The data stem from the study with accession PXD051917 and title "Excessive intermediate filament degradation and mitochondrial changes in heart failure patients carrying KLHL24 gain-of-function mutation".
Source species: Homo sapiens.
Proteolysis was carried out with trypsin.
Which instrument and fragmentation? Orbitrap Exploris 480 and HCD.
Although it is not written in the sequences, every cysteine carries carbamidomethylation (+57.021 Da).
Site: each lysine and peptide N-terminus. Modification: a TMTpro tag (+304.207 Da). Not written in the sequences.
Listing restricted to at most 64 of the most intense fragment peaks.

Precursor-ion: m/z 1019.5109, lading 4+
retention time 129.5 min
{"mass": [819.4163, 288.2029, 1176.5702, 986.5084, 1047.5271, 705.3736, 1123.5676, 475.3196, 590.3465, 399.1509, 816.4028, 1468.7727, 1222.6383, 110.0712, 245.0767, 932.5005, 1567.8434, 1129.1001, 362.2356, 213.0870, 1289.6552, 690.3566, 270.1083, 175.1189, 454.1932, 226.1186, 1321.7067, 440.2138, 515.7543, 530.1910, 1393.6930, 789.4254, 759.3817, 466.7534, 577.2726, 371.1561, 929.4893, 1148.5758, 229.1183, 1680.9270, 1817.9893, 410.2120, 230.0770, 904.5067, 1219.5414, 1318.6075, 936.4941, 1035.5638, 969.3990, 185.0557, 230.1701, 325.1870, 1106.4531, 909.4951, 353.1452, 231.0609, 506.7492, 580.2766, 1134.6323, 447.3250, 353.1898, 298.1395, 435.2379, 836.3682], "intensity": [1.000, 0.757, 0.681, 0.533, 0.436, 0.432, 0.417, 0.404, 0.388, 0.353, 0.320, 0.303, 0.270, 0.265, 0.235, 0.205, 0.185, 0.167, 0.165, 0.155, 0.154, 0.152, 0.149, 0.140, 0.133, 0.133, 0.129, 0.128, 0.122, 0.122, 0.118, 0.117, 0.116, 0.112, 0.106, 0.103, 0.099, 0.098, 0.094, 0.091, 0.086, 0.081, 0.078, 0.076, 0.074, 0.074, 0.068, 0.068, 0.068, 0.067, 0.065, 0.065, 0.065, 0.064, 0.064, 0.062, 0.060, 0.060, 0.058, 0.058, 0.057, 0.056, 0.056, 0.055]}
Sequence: GIDDNLDEIPDGEMPQVDHLVFVVHGIGPVCDLR
Confidence: 0.99
Molecular formula: C172[13C]7H281N45[15N]2O57S2 | Precursor mass error: -0.2 ppm | Backbone bonds with an ion: 23 of 33 | Neutral mass: 4074.014 Da | Order taken from the database: P10-M14, P15-D18, P29-D32
Ion assignments: {"imm(H)": 110.0712, "y(1)": 175.1189, "internal PD": 213.0870, "internal PQ": 226.1186, "internal ID": 229.1183, "internal DN": 230.0770, "internal DD": 231.0609, "internal DE": 245.0767, "internal PDG": 270.1083, "y(2)": 288.2029, "internal PQV": 325.1870, "b(1)": 362.2356, "internal PDGE": 399.1509, "internal PQVD": 440.2138, "a(2)": 447.3250, "b(2)": 475.3196, "internal PDGEM": 530.1910, "internal PQVDH": 577.2726, "b(3)": 590.3465, "internal PQVDHL": 690.3566, "b(4)": 705.3736, "y(6)": 759.3817, "y(7)": 816.4028, "b(5)": 819.4163, "a(6)": 904.5067, "y(16)^2+": 909.4951, "y(8)": 929.4893, "b(6)": 932.5005, "y(9)": 986.5084, "b(7)": 1047.5271, "y(10)": 1123.5676, "y(20)^2+": 1129.1001, "a(8)": 1148.5758, "b(8)": 1176.5702, "y(11)": 1222.6383, "b(9)": 1289.6552, "y(12)": 1321.7067, "y(25)^2+": 1393.6930, "y(13)": 1468.7727, "y(14)": 1567.8434, "y(15)": 1680.9270, "y(16)": 1817.9893}